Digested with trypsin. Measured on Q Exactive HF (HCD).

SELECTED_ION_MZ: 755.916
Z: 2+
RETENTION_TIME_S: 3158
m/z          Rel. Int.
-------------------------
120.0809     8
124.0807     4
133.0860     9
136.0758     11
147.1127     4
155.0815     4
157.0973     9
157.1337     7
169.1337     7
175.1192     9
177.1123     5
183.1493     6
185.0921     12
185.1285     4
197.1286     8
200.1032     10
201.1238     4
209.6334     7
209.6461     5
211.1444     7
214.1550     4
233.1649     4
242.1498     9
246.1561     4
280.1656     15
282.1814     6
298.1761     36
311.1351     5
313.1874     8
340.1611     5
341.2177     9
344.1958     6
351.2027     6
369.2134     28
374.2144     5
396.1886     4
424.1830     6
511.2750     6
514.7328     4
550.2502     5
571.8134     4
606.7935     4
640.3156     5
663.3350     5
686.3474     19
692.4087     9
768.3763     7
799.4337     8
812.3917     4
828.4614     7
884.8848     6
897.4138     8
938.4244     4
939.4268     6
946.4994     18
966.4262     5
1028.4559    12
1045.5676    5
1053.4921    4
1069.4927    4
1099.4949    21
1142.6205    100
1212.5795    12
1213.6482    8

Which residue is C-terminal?
R (arginine).

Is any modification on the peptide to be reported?
No, none.

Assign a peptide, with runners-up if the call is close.
SPLAPVFLPEEGVR (99%)

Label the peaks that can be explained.
y1 at 175.1192 | y6 at 686.3474 | y7 at 799.4337 | y8 at 946.4994 | y9 at 1045.5676 | y10 at 1142.6205 | y10(2+) at 571.8134 | y11 at 1213.6482 | b2 at 185.0921 | b3 at 298.1761 | b4 at 369.2134 | b3-H2O at 280.1656 | b4-H2O at 351.2027 | a2 at 157.0973 | a4 at 341.2177 | LA-CO internal at 157.1337 | PV-CO internal at 169.1337 | PL-CO internal at 183.1493 | LA internal at 185.1285 | PV internal at 197.1286 | PL internal at 211.1444 | PLA internal at 282.1814 | PVF internal at 344.1958 | imm F at 120.0809